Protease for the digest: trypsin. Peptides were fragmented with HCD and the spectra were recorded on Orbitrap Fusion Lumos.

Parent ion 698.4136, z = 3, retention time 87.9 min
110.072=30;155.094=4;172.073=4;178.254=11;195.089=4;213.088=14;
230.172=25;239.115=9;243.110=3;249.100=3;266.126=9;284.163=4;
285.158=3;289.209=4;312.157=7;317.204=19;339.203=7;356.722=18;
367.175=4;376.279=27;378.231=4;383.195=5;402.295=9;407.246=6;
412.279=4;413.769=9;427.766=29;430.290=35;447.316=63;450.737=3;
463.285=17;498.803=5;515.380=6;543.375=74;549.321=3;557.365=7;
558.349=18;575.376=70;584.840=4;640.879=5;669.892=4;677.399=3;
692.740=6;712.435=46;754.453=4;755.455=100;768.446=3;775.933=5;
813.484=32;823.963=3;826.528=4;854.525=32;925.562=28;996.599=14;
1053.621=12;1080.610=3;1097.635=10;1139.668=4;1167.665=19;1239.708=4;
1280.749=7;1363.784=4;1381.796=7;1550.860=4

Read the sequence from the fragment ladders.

The neutral mass is 2092.219 Da for the 3+ precursor at m/z 698.4136.

From a start of water plus a proton (19.018), the y ions read from the C-terminal end:
y1 376.279: +357.261 = K(+229.16)
y2 447.316: +71.037 = A
y3 575.376: +128.060 = Q
y4 712.435: +137.059 = H
y5 813.484: +101.049 = T
y(n) 1097.635: +284.151 = a gap (could be Q + R, in either order)
y(n) 1239.708: +142.073 = tentatively A + A
y(n) 1550.860: +311.152 = a stretch that the mass alone does not identify
How far from the last y ion to MH+? 542.37 = a stretch that the mass alone does not identify

Here is the b series, read from the N-terminus and starting from a proton (1.007):
b1 317.204: +316.197 = S with the terminal +229.16
b2 430.290: +113.086 = L/I
b3 543.375: +113.085 = L/I
b5 755.455: +212.080 = a gap (could be D + P, in either order)
b6 854.525: +99.070 = V
b7 925.562: +71.037 = A
b8 996.599: +71.037 = A
b9 1053.621: +57.022 = G
b10 1167.665: +114.044 = N
b11 1280.749: +113.084 = L/I
b12 1381.796: +101.047 = T

That gives (tmt)-SLL{212.080}VAAGNLTHQAK(tmt); these steps do not settle the rest. Read L as L or I.

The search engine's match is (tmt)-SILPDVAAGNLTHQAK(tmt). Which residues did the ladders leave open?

212.080: PD, 212.080 by calculation
The peptide's calculated mass is 2092.205 Da.

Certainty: 99%
Marked peaks:
110.072  immonium H
172.073  int(GN)
213.088  int(PD)
230.172  tag ion
239.115  int(TH)
243.110  int(AGN)
266.126  int(HQ)
285.158  int(GNL)
289.209  a1
312.157  int(PDV)
317.204  b1
356.722  y4²⁺
367.175  int(THQ)
376.279  y1
383.195  int(PDVA)
402.295  a2
407.246  y5²⁺
412.279  b2-H2O
430.290  b2
447.316  y2
515.380  a3
543.375  b3
549.321  y8²⁺
557.365  y3-H2O
558.349  y3-NH3
575.376  y3
584.840  y9²⁺
669.892  y11²⁺
692.740  prec-NH3³⁺
712.435  y4
755.455  b5
775.933  y13²⁺
813.484  y5
823.963  b14²⁺
826.528  a6
854.525  b6
925.562  b7
996.599  b8
1053.621  b9
1080.610  y8-NH3
1097.635  y8
1139.668  a10
1167.665  b10
1239.708  y10
1280.749  b11
1363.784  b12-H2O
1381.796  b12
1550.860  y13